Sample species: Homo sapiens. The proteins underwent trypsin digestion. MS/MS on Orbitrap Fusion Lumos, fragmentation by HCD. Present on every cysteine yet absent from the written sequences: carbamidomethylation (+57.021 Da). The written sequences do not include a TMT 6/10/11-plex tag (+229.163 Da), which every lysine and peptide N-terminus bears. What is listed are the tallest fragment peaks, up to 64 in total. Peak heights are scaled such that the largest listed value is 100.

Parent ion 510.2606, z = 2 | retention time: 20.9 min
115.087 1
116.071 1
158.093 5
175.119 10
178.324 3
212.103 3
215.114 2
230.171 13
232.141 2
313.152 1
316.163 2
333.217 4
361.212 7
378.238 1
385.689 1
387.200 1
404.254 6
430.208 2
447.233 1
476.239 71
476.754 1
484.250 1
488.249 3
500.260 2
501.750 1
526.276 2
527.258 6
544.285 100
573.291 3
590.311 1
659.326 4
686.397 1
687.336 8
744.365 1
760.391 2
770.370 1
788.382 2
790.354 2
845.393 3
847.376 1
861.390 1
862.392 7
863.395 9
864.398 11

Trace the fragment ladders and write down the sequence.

For the precursor at m/z 510.2606 in charge state 2+, the neutral mass is 1018.507 Da.

y series (read from the C-terminus; start 19.018, water plus a proton):
y1 175.119: +156.101 = R
y2 232.141: +57.022 = G
y4 447.233: +215.092 = a gap (could be N + T, or Q + S, in either order)
y5 544.285: +97.052 = P
End of the y ladder to MH+: 475.23 = a gap (could be D + M, after taking off the terminal +229.16, in either order)

Start at 1.007 (a proton) and follow the b series from the N-terminus:
b1 361.212: +360.205 = M with the terminal +229.16
b2 476.239: +115.027 = D
b3 573.291: +97.052 = P
b4 687.336: +114.045 = N
b5 788.382: +101.046 = T
Last b ion to MH+ minus water: 213.12 = a gap (could be G + R, or N + V, in either order)

Sequence matched: MDPNTGR (theoretical mass 1018.507 Da).

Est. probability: 99%
Annotation:
  175.119 y1 +R
  232.141 y2 +G
  447.233 y4 +NT
  544.285 y5 +P
  361.212 b1 +M
  476.239 b2 +D
  573.291 b3 +P
  687.336 b4 +N
  788.382 b5 +T
  158.093 y1-17
  215.114 y2-17
  316.163 y3-17
  430.208 y4-17
  526.276 y5-18
  527.258 y5-17
  770.370 b5-18
  333.217 a1
  760.391 a5
  501.750 precursor-17(2+)
  212.103 internal PN
  313.152 internal PNT
  230.171 tag ion